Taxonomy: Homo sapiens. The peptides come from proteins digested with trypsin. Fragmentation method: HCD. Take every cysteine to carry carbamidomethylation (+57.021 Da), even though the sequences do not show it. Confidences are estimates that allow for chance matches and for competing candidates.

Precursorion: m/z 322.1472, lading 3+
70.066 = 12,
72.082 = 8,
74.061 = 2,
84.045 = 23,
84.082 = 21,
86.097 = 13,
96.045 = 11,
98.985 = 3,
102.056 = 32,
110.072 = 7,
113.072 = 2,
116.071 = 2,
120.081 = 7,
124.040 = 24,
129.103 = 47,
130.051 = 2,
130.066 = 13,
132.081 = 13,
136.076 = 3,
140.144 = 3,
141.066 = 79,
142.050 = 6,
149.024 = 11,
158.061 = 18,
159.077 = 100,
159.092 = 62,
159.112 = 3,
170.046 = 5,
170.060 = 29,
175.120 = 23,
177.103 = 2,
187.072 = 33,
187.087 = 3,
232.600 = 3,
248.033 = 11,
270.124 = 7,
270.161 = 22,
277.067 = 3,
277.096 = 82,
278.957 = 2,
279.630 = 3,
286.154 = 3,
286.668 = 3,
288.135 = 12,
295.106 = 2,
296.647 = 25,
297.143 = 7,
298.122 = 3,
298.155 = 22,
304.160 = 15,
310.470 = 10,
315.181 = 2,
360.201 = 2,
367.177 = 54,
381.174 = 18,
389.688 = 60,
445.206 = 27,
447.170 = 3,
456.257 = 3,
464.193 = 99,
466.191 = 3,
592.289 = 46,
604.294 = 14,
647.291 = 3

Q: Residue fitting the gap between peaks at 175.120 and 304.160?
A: Measured gap 129.040 versus residue mass 129.043: a match to glutamate (E).

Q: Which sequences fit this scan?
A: GEWKCER (confidence 95%)

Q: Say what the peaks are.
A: 84.045 = imm E-H2O; 84.082 = imm K-NH3; 102.056 = imm E; 159.077 = a2; 159.092 = imm W; 175.120 = y1; 187.072 = b2; 232.600 = y3++; 286.154 = y2-H2O; 288.135 = y4-NH3++; 296.647 = y4++; 304.160 = y2; 315.181 = int(WK); 381.174 = y5-NH3++; 389.688 = y5++; 445.206 = y6-H2O++; 447.170 = y3-NH3; 464.193 = y3; 592.289 = y4

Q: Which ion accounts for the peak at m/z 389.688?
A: The identity of the m/z 389.688 peak is y5++: the last 5 residues (WKCER), charge 2+.

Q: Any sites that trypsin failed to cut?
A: 1, namely after K4.